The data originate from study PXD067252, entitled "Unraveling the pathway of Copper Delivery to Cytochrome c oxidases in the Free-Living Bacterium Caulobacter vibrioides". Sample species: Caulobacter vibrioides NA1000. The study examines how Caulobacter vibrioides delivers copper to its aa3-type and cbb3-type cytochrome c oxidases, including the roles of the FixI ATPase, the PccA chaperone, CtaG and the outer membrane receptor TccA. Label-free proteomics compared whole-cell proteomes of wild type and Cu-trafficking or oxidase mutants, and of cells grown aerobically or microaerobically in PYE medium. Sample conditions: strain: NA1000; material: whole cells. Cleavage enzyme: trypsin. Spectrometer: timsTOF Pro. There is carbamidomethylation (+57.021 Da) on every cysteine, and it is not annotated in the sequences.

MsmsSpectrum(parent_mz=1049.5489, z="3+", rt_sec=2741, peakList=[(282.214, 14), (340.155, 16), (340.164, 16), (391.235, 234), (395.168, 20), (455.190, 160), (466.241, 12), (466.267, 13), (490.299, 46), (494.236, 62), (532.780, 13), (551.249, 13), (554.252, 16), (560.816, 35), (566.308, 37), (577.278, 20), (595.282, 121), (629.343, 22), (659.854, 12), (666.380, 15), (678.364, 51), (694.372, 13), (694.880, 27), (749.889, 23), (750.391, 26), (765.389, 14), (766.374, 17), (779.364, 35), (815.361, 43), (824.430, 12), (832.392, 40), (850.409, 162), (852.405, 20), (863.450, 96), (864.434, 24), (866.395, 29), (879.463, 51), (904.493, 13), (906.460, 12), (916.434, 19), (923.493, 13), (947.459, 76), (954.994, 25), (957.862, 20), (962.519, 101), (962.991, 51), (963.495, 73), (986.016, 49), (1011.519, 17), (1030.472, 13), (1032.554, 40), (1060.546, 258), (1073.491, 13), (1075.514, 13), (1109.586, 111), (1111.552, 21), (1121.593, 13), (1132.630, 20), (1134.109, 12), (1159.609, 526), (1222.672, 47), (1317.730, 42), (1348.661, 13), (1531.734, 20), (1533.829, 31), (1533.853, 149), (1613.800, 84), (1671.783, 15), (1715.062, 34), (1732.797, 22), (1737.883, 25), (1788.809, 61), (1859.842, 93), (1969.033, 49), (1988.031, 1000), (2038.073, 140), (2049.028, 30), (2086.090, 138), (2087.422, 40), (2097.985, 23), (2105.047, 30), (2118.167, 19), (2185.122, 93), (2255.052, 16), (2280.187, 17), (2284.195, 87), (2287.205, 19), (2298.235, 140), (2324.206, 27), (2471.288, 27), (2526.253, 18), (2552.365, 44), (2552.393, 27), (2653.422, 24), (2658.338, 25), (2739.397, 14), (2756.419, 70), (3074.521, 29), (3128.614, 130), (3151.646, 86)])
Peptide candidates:
1. ADHAVTPSAPLVPQNDPTLLFVNAGMVPFK, 99%
Modifications: none; Precursor mass error: -0.7 ppm; Bonds covered: 18 of 29; Source protein: Alanine--tRNA ligase (alaS, Q9A5C1); Protein positions: 18-47; Organism: Caulobacter vibrioides; Observed mass: 3145.625 Da; Order not shown by the fragments: A1-A4, P7-S8, P13-N15, P17-T18, N23-A24, G25-M26, P28-K30
Peak assignments: int PQN at 340.16, y3 at 391.24, b4 at 395.17, int PQND at 455.19, a5 at 466.24, int PSAPL at 466.27, y4 at 490.30, b5 at 494.24, b6-H2O at 577.28, b6 at 595.28, y12-NH3^2 at 659.85, y6 at 678.36, b15^2 at 749.89, b15^2 13C at 750.39, b8 at 779.36, b9-H2O at 832.39, b9 at 850.41, y8 at 863.45, b18^2 at 906.46, b10 at 947.46, y9 at 962.52, b19^2 at 962.99, b19^2 13C at 963.50, y18-NH3^2 at 986.02, a11 at 1032.55, b11 at 1060.55, y10 at 1109.59, b22-NH3^2 at 1134.11, b12 at 1159.61, y11 at 1222.67, y14 at 1533.85, b16 at 1613.80, y18 at 1988.03, b20 at 2038.07, b21 at 2185.12, y21-NH3 at 2280.19, b22 at 2284.20, y24 at 2552.37, y25 at 2653.42, b27-NH3 at 2739.40, b27 at 2756.42